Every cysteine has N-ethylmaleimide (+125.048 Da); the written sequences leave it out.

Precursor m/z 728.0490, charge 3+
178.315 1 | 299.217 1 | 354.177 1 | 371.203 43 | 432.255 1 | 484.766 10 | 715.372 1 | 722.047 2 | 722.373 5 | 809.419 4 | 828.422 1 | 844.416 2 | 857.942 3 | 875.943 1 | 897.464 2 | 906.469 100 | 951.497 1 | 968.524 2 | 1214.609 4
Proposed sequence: RVDPPPPTGPAEPRPGEGISR, probability 0.90
PTMs: none
Bond coverage: 6 of 20
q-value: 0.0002
Neutral mass: 2181.125 Da
Explained peaks:
mz,ion
354.177,b3-NH3
371.203,b3
432.255,y4
484.766,y9(2+)
715.372,y7
722.047,parent-H2O(3+)
722.373,parent-NH3(3+)
809.419,y16(2+)
857.942,y17(2+)
875.943,b17(2+)
897.464,y18-H2O(2+)
906.469,y18(2+)
951.497,y9-NH3
968.524,y9
1214.609,b12

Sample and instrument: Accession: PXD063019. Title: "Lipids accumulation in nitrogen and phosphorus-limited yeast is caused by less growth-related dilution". Species in the dataset: Yarrowia lipolytica and Rhodotorula toruloides. The peptides come from proteins digested with trypsin. Fragmentation technique: HCD.